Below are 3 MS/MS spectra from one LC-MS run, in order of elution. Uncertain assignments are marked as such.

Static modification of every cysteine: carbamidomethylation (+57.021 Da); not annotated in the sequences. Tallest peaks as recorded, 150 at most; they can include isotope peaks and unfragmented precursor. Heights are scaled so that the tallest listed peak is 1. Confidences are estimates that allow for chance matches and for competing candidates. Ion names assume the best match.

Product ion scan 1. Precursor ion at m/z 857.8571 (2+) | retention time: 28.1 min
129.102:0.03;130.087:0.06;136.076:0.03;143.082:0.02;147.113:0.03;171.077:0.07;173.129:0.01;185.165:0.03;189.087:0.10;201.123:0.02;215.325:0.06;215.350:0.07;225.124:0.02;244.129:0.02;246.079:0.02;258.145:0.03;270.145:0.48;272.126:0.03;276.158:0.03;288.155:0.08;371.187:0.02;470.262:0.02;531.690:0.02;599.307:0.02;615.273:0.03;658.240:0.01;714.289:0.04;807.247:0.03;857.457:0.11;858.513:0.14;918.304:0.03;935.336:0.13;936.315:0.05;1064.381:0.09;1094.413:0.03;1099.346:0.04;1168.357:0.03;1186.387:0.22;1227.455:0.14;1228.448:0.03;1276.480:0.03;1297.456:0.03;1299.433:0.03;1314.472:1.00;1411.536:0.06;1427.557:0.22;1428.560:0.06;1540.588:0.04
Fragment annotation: nothing assigned
Possible identities: unidentified
Precursor neutral mass: 1713.700 Da

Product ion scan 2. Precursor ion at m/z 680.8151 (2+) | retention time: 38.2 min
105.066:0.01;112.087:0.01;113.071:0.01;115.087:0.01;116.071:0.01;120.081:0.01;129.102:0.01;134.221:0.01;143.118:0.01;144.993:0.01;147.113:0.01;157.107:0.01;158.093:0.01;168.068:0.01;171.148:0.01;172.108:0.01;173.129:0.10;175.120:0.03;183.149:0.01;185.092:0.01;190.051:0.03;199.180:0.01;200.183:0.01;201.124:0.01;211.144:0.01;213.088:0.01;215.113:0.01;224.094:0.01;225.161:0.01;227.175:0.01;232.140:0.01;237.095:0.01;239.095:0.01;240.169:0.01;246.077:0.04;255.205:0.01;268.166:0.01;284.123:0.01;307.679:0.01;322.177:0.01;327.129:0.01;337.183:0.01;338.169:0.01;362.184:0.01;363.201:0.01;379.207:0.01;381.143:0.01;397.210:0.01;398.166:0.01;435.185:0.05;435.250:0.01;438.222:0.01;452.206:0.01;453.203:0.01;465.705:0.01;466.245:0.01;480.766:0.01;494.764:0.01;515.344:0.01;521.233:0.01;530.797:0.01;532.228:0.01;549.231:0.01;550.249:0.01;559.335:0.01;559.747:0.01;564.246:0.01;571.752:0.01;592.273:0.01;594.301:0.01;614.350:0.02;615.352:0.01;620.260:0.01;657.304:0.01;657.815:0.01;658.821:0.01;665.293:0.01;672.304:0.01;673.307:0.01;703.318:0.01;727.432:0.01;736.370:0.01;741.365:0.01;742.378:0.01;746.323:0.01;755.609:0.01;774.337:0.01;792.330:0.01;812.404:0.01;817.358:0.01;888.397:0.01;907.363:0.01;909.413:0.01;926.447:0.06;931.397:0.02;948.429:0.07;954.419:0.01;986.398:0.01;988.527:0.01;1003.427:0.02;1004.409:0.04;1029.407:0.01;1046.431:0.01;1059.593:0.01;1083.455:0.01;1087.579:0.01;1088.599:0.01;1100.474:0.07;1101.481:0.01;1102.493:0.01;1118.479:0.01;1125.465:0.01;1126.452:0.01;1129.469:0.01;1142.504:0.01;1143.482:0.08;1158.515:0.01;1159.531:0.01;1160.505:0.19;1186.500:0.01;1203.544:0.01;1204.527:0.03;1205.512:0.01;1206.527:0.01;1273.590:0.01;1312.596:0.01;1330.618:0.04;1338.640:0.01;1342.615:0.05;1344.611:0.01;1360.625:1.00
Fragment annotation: 1360.625 (p); 1160.505 (y10); 173.129 (a2); 1143.482 (y10-NH3); 926.447 (y8); 435.185 (b4); 175.120 (y1); 1046.431 (y9-NH3); 1186.500 (b11); 1158.515 (a11); 812.404 (y7); 1273.590 (y11); 201.124 (b2); 112.087 (imm(R-NH3)); 158.093 (y1-NH3); 549.231 (b5); 909.413 (y8-NH3); 232.140 (y2); 741.365 (y6); 120.081 (imm(F)); 1142.504 (y10-H2O); 571.752 (y10-H2O 2+); 466.245 (y4); 379.207 (y3); 215.113 (y2-NH3); 521.233 (a5); 157.107 (y1-H2O); 592.273 (a6); 532.228 (y9 2+); 594.301 (y5); 620.260 (b6); 362.184 (y3-NH3); 672.304 (p-NH3 2+)
Possible identities:
#1 SIPDNAFQSFGR, carrying a sodium ion in place of a proton (+21.982 Da) at an undetermined site: 0.40
Precursor neutral mass: 1359.616 Da

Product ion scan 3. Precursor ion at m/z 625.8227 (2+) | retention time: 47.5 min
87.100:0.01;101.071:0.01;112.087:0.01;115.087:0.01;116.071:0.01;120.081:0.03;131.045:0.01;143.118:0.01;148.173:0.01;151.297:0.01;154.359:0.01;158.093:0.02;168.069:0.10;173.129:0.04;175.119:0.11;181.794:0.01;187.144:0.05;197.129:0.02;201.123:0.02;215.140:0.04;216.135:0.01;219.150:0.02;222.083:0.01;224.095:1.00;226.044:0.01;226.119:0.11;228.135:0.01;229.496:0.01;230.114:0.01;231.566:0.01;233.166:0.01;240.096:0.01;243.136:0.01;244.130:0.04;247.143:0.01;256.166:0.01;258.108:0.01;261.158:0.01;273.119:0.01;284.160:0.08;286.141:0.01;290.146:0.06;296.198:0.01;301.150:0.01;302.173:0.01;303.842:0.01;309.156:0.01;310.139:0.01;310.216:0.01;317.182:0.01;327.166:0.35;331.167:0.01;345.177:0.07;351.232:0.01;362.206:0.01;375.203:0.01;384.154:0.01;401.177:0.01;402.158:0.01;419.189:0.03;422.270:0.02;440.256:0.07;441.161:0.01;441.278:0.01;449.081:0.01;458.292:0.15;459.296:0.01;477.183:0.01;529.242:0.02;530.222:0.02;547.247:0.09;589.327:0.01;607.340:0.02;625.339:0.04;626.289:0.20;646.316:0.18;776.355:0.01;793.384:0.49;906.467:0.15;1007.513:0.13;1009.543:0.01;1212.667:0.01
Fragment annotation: 793.384 (y6); 327.166 (b3-H2O); 646.316 (y5); 906.467 (y7); 1007.513 (y8); 175.119 (y1); 226.119 (b2-H2O); 547.247 (y4); 345.177 (b3); 290.146 (y2); 187.144 (IT-CO internal); 215.140 (IT internal); 244.130 (b2); 419.189 (y3); 120.081 (imm(F)); 197.129 (IT-H2O internal); 529.242 (y4-H2O); 530.222 (y4-NH3); 219.150 (FV-CO internal); 158.093 (y1-NH3); 776.355 (y6-NH3); 317.182 (a3); 362.206 (TLF internal); 273.119 (y2-NH3); 233.166 (LF-CO internal); 228.135 (VQ internal); 131.045 (b1); 101.071 (imm(Q)); 240.096 (QE-H2O internal); 375.203 (FVQ internal); 401.177 (y3-H2O); 258.108 (QE internal); 247.143 (FV internal); 402.158 (y3-NH3); 112.087 (imm(R-NH3)); 261.158 (LF internal); 230.114 (QE-CO internal); 216.135 (a2)
Possible identities:
#1 [Carbamyl]-SITLFVQEDR: 0.90
Chemical formula: C54H87N15O19; Protein match: Thrombospondin-1 (Thbs1, P35441); Protein's organism: Mus musculus; Precursor neutral mass: 1249.631 Da; Order not fixed by the main ion series: none

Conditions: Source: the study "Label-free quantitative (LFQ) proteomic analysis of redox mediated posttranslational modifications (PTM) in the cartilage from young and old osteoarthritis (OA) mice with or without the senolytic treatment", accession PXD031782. Taxon: Mus musculus. The study asks whether intra-articular senolytic treatment (UBX0101, a p53/MDM2 interaction inhibitor) changes oxidative post-translational modifications (advanced glycation and lipoxidation end products) and protein abundance in knee joint cartilage of young and aged mice with surgically induced osteoarthritis. Young (10 week) and aged (19 month) male mice received anterior cruciate ligament transection and then vehicle or UBX0101 injections, and cartilage proteins were analysed by label-free proteomics. Recorded for this sample: strain: C57BL/6; material: knee joint cartilage; health: osteoarthritis (anterior cruciate ligament transection). Proteins were digested with trypsin. These spectra were measured on Q Exactive HF.